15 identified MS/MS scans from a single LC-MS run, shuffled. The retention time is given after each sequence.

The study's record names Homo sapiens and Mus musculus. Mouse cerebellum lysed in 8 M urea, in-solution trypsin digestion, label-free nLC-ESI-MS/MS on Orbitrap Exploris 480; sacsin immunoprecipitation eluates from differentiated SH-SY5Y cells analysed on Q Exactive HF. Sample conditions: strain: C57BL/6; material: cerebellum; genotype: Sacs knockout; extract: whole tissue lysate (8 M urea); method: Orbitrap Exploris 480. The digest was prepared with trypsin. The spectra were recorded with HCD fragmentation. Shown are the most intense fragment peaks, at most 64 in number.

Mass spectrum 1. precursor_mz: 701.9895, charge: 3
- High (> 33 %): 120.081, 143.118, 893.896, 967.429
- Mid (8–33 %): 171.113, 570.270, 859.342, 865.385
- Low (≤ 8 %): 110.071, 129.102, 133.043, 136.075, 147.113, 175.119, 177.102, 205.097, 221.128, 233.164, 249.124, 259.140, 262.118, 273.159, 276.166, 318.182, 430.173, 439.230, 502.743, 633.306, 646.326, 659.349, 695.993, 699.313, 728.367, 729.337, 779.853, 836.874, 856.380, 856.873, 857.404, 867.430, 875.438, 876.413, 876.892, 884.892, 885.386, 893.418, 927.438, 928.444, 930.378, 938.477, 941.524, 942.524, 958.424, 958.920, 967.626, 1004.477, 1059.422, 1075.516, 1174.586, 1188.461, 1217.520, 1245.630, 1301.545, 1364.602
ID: GLFGGNTRIEEAC[+57.0215]EMYTR
Confidence: almost certain, 99%
Peaks accounted for:
120.08,Imm-F
133.04,Imm-C(cam)
136.08,Imm-Y
143.12,a2
171.11,b2
175.12,y1
177.10,FG-28 internal
205.10,FG internal
259.14,y2-17
262.12,FGG internal
276.17,y2
318.18,b3
430.17,y6^2
439.23,y3
570.27,y4
695.99,precursor-18^3
699.31,y5
779.85,y12^2
836.87,y13^2
856.38,y14-18^2
856.87,y14-17^2
859.34,y6
865.39,y14^2
884.89,y15-18^2
885.39,y15-17^2
893.90,y15^2
930.38,y7
958.42,y16-18^2
958.92,y16-17^2
967.43,y16^2
1059.42,y8
1174.59,b11
1188.46,y9
1245.63,b12
1301.55,y10
Elution time: 49.7 minutes

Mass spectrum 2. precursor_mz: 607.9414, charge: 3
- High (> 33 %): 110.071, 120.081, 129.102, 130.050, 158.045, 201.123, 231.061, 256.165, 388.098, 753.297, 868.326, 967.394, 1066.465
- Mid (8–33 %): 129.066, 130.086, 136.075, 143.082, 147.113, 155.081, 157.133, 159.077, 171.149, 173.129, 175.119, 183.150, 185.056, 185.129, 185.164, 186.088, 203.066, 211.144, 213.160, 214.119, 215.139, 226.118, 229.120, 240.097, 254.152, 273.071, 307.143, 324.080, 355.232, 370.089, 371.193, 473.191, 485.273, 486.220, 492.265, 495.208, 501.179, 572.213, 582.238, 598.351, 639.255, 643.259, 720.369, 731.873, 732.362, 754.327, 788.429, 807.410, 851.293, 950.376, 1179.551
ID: [+42.0106]-DDDIAALVVDNGSGMC[+57.0215]K
Confidence: highly likely, 90%
Peaks accounted for:
129.10,y1-18
130.05,a1
130.09,y1-17
143.08,AA internal
147.11,y1
157.13,IA-28 internal
158.05,b1
185.13,IA internal
185.16,LV-28 internal
201.12,DI-28 internal
203.07,DD-28 internal
213.16,LV internal
229.12,DI internal
231.06,DD internal
256.17,IAA internal
273.07,b2
307.14,y2
355.23,AALV internal
370.09,b3-18
371.19,DIAA internal
388.10,b3
495.21,y4
501.18,b4
572.21,b5
582.24,y5
639.26,y6
643.26,b6
753.30,y7
851.29,y8-17
868.33,y8
950.38,y9-17
967.39,y9
1066.47,y10
1179.55,y11
Elution time: 71.1 minutes

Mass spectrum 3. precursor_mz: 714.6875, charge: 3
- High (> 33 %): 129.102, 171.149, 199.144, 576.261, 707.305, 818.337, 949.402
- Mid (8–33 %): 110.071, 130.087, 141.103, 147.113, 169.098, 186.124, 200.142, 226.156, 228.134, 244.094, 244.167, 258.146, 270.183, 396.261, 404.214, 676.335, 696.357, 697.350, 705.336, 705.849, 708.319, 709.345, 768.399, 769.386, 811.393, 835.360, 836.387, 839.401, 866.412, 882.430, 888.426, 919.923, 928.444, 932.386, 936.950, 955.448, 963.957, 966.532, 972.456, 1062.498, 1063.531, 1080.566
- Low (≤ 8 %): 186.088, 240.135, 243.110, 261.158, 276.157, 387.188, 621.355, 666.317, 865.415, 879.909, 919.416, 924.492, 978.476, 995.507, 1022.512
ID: VVAPKVENENLNQMGDQEK
Confidence: almost certain, 99%
Peaks accounted for:
129.10,y1-18
130.09,y1-17
141.10,AP-28 internal
147.11,y1
169.10,AP internal
171.15,a2
199.14,b2
226.16,PK internal
228.13,NL internal
243.11,NQ internal
244.09,EN internal
258.15,y2-18
270.18,b3
276.16,y2
387.19,y3-17
396.26,VAPK internal
404.21,y3
576.26,y5
697.35,PKVENE internal
707.31,y6
818.34,y7-17
835.36,y7
879.91,y15-17^2
888.43,y15^2
928.44,y16-17^2
932.39,y8-17
936.95,y16^2
949.40,y8
963.96,y17-17^2
966.53,b9
972.46,y17^2
1062.50,y9
1063.53,b10-17
1080.57,b10
Elution time: 30.8 minutes

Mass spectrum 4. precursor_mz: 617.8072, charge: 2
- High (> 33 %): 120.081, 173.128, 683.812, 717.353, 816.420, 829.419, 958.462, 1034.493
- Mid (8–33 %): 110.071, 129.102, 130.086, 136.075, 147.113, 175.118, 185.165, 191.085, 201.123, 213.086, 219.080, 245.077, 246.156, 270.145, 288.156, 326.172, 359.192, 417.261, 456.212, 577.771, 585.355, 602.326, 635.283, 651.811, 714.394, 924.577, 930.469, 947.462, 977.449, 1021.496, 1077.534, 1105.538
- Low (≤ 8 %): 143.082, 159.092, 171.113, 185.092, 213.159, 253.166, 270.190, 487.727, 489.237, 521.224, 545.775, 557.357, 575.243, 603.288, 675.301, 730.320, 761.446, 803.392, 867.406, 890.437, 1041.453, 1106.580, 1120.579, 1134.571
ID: SLSMVDLQDAR
Confidence: almost certain, 99%
Peaks accounted for:
173.13,a2
175.12,y1
201.12,b2
246.16,y2
270.15,b3-18
288.16,b3
489.24,y4
602.33,y5
717.35,y6
816.42,y7
947.46,y8
1034.49,y9
Probably mixed in: LRFPAEDEFPDLSSHNNHM[+15.9949]AK (4+), giving y1 147.11, b2 270.19, b3 417.26, b6 714.39, b7 829.42, b8 958.46, y9 1041.45, b9 1105.54
Elution time: 44.4 minutes

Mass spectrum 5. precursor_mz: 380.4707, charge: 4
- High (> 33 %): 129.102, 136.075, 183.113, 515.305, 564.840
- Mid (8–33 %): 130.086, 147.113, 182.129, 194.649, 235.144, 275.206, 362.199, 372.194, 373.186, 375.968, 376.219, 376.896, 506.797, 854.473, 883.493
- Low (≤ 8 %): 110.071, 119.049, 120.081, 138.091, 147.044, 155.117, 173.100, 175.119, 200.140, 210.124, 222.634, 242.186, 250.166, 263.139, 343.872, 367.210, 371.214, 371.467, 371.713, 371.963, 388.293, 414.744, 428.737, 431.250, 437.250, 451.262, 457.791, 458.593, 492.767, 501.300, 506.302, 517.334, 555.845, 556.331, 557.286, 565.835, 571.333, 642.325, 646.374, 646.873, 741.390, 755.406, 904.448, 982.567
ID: QVYVDRLQELKK
Confidence: almost certain, 99%
Peaks accounted for:
129.10,y1-18
130.09,y1-17
136.08,Imm-Y
147.11,y1
194.65,y3^2
200.14,a2
210.12,b2-18
235.14,VY-28 internal
242.19,LK internal
250.17,y4-18^2
263.14,VY internal
275.21,y2
343.87,y8^3
372.19,b6-18^2
373.19,b3-18
375.97,precursor-18^4
376.22,precursor-18^4+i
376.90,y9^3
388.29,y3
428.74,b7-18^2
431.25,y10^3
457.79,y7^2
492.77,b8-18^2
506.30,y8-18^2
506.80,y8-17^2
515.31,y8^2
517.33,y4
556.33,y9-17^2
557.29,b9-18^2
564.84,y9^2
646.37,y10^2
646.87,y10^2+i
Elution time: 29.4 minutes

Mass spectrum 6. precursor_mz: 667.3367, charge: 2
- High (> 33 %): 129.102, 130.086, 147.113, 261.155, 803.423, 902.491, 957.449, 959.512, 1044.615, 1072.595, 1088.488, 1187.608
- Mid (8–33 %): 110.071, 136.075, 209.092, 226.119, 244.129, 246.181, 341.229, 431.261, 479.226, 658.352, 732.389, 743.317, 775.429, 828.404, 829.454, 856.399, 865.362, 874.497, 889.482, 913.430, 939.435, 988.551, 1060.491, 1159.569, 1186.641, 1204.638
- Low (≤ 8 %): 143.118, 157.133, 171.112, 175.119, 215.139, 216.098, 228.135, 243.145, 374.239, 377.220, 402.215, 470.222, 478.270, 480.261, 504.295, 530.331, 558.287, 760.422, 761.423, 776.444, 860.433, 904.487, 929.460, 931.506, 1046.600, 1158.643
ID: MREYYITMVK
Confidence: almost certain, 99%
Peaks accounted for:
129.10,y1-18
130.09,y1-17
136.08,Imm-Y
147.11,y1
246.18,y2
377.22,y3
470.22,b7-18^2
478.27,y4
479.23,b7^2
743.32,b5
828.40,a6
856.40,b6
939.44,b7-18
957.45,b7
1060.49,a8
1088.49,b8
Elution time: 37.8 minutes

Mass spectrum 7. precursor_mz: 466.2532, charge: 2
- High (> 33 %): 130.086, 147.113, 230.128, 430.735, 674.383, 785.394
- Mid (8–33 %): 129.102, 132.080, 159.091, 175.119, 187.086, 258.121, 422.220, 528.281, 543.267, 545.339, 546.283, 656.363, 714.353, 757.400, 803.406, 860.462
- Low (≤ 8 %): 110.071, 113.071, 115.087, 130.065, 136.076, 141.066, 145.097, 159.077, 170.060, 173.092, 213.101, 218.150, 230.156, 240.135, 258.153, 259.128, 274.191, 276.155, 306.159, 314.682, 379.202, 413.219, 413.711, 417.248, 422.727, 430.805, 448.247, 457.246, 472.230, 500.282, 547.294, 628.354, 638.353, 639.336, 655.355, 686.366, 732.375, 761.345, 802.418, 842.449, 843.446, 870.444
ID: AWERLEK
Confidence: almost certain, 99%
Peaks accounted for:
129.10,y1-18
130.09,y1-17
147.11,y1
159.09,Imm-W
230.13,a2
258.12,b2
259.13,y2-17
276.16,y2
422.22,y6-17^2
430.74,y6^2
457.25,precursor-18^2
472.23,WER internal
528.28,ERLE internal
543.27,b4
545.34,y4
674.38,y5
757.40,a6
785.39,b6
842.45,y6-18
860.46,y6
Elution time: 18.8 minutes

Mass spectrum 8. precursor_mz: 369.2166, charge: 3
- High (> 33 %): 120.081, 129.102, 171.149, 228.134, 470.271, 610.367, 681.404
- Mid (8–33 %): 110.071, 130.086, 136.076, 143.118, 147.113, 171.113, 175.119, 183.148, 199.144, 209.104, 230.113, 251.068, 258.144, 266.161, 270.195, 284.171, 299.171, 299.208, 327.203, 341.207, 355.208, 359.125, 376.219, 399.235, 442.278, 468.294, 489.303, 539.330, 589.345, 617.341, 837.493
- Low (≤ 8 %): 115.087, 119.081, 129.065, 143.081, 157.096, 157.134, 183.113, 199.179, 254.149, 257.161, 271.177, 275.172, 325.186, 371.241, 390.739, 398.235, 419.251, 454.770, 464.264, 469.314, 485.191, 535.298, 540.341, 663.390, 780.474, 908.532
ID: RLEAFLTQK
Confidence: almost certain, 99%
Peaks accounted for:
120.08,Imm-F
129.10,y1-18
130.09,y1-17
147.11,y1
257.16,y2-18
258.14,y2-17
270.20,b2
275.17,y2
371.24,a3
376.22,y3
399.24,b3
442.28,a4
470.27,b4
489.30,y4
589.35,a5
617.34,b5
Probably mixed in: VVAGVAAALAHK (3+), giving b2 199.14, y2 284.17, b4 327.20, y3 355.21, y4 468.29, y5 539.33, y6 610.37, y7 681.40, y8 780.47, y9 837.49, y10 908.53
Elution time: 30.4 minutes

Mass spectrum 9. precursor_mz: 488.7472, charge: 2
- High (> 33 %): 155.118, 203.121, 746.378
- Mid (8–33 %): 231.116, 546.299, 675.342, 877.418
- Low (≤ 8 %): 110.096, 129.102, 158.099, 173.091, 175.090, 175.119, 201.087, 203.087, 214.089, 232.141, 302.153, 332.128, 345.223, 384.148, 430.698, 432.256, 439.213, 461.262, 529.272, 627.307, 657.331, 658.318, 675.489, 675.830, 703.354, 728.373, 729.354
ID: VMAENSIGR
Confidence: almost certain, 99%
Peaks accounted for:
173.09,AE-28 internal
175.09,MA-28 internal
175.12,y1
201.09,AE internal
203.09,MA internal
203.12,a2
231.12,b2
232.14,y2
302.15,b3
332.13,MAE internal
345.22,y3
430.70,y8-17^2
432.26,y4
439.21,y8^2
529.27,y5-17
546.30,y5
657.33,y6-18
658.32,y6-17
675.34,y6
728.37,y7-18
729.35,y7-17
746.38,y7
877.42,y8
Elution time: 18.8 minutes

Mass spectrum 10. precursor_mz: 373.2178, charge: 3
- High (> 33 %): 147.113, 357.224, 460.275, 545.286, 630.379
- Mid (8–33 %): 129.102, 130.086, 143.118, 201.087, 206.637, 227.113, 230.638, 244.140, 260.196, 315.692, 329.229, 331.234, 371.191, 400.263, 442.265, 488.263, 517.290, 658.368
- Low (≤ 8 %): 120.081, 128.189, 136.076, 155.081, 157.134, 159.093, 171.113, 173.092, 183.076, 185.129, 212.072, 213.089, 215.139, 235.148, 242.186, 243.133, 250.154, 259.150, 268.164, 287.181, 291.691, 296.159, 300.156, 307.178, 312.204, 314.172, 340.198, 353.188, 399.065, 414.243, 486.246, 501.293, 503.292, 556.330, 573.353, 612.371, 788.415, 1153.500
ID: SRLMGLEALK
Confidence: almost certain, 99%
Peaks accounted for:
129.10,y1-18
130.09,y1-17
143.12,GL-28 internal
147.11,y1
157.13,AL-28 internal
171.11,GL internal
173.09,EA-28 internal
183.08,EA-18 internal
185.13,AL internal
201.09,EA internal
215.14,LE-28 internal
227.11,b2-17
230.64,y4^2
242.19,y2-18
243.13,LE internal
244.14,b2
260.20,y2
287.18,y5^2
296.16,LEA-18 internal
300.16,GLE internal
307.18,y6-17^2
314.17,LEA internal
315.69,y6^2
329.23,a3
331.23,y3
340.20,b3-17
357.22,b3
371.19,GLEA internal
442.27,y4-18
460.28,y4
488.26,b4
517.29,a5
545.29,b5
556.33,y5-17
573.35,y5
612.37,y6-18
630.38,y6
658.37,b6
Elution time: 37.7 minutes

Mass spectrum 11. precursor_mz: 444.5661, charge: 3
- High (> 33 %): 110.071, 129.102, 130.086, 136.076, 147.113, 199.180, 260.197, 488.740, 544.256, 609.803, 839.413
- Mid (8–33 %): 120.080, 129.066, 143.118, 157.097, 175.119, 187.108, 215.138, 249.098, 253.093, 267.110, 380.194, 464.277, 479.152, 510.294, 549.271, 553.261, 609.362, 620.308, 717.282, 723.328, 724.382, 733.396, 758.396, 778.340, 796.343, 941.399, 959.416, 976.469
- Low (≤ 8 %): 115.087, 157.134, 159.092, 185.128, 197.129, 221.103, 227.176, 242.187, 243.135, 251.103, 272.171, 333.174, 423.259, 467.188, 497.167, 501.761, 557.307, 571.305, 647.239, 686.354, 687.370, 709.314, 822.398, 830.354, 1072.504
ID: ILEHDDVSYLK
Confidence: almost certain, 99%
Peaks accounted for:
110.07,Imm-H
129.10,y1-18
130.09,y1-17
136.08,Imm-Y
147.11,y1
187.11,VS internal
199.18,a2
215.14,LE-28 internal
227.18,b2
242.19,y2-18
243.14,LE internal
249.10,EH-18 internal
251.10,SY internal
253.09,HD internal
260.20,y2
267.11,EH internal
380.19,LEH internal
423.26,y3
467.19,HDDV internal
488.74,y8^2
510.29,y4
544.26,y9-18^2
553.26,y9^2
609.36,y5
609.80,y10^2
723.33,b6
724.38,y6
822.40,b7
839.41,y7
976.47,y8
Elution time: 32.1 minutes

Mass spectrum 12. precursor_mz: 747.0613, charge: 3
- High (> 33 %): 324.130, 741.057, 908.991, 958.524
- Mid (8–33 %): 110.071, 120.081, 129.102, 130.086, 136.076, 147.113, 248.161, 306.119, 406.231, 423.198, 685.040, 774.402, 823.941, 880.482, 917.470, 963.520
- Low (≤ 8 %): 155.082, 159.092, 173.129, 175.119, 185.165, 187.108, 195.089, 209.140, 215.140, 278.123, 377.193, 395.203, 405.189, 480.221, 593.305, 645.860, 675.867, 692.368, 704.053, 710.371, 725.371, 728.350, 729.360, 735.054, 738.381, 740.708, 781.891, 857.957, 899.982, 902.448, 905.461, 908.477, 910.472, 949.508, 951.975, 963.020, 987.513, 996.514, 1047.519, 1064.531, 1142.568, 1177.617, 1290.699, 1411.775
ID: EGHVGLVQELLGRGSSVDSATK
Confidence: almost certain, 99%
Peaks accounted for:
110.07,Imm-H
129.10,y1-18
130.09,y1-17
147.11,y1
187.11,SV internal
195.09,GH internal
248.16,y2
306.12,b3-18
324.13,b3
395.20,a4
405.19,b4-18
406.23,y4
423.20,b4
480.22,b5
593.31,b6
645.86,y13^2
685.04,y20^3
692.37,b7
710.37,y14^2
741.06,precursor-18^3
774.40,y15^2
823.94,y16^2
880.48,y17^2
899.98,y18-18^2
908.48,b18-18^2
908.99,y18^2
917.47,b18^2
949.51,y19-18^2
951.98,b19-18^2
958.52,y19^2
987.51,b20-18^2
996.51,b20^2
1047.52,y11-17
1064.53,y11
1177.62,y12
1290.70,y13
Elution time: 52.8 minutes

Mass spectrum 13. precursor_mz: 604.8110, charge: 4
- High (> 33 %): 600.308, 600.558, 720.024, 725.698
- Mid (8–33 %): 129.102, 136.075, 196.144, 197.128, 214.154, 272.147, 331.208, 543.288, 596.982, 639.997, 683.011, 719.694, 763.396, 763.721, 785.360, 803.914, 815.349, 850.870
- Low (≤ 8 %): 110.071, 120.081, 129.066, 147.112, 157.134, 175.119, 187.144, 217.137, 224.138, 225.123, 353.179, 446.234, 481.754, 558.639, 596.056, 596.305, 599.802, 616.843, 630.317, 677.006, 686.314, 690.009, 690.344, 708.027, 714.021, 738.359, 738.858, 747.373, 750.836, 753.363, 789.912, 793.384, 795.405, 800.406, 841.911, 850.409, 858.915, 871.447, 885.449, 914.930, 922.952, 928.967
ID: QLQEEDRGIDRVAIYSPDGVR
Confidence: almost certain, 99%
Peaks accounted for:
136.08,Imm-Y
175.12,y1
214.15,a2
224.14,b2-18
225.12,b2-17
272.15,y5^2
331.21,y3
353.18,b3-17
446.23,y4
543.29,y5
558.64,y15^3
596.31,b15^3
596.98,y16^3
600.31,precursor-18^4
600.56,precursor-17^4
616.84,y11^2
630.32,y6
640.00,y17^3
683.01,y18^3
725.70,y19^3
747.37,b13-17^2
763.40,y20^3
793.38,y7
803.91,b14-17^2
885.45,b15-17^2
928.97,b16-17^2
Elution time: 39.7 minutes

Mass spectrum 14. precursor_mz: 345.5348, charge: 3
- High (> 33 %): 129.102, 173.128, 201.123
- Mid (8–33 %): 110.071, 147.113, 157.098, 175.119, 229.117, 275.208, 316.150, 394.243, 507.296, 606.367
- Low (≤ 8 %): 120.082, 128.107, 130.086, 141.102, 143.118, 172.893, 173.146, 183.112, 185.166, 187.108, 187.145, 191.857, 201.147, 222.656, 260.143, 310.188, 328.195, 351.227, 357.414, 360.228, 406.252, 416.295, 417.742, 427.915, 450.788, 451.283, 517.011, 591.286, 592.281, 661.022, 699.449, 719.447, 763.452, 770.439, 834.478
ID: SLDLVTMKK
Confidence: almost certain, 99%
Peaks accounted for:
129.10,y1-18
130.09,y1-17
147.11,y1
173.13,a2
183.11,b2-18
201.12,b2
229.12,LD internal
260.14,MK internal
275.21,y2
316.15,b3
351.23,y6-18^2
360.23,y6^2
406.25,y3
417.74,y7^2
507.30,y4
606.37,y5
719.45,y6
834.48,y7
Elution time: 29.8 minutes

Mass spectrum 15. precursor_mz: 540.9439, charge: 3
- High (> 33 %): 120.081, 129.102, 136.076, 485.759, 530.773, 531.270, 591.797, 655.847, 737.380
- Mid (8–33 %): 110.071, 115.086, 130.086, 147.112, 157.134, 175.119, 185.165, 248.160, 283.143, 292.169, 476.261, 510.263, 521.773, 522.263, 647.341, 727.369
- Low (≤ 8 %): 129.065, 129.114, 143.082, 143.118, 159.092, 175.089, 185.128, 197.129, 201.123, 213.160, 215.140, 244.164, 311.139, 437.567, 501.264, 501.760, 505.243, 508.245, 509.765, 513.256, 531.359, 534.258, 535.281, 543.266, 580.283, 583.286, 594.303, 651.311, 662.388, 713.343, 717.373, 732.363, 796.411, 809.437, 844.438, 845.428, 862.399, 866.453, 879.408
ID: FYKPDSRLEFYR
Confidence: almost certain, 99%
Peaks accounted for:
120.08,Imm-F
129.11,Imm-R
136.08,Imm-Y
175.12,y1
283.14,a2
311.14,b2
437.57,y10^3
485.76,y7^2
534.26,y8-18^2
543.27,y8^2
583.29,y9-17^2
591.80,y9^2
647.34,y10-17^2
651.31,b5
655.85,y10^2
727.37,y5
737.38,y11^2
866.45,y6-17
Elution time: 38.4 minutes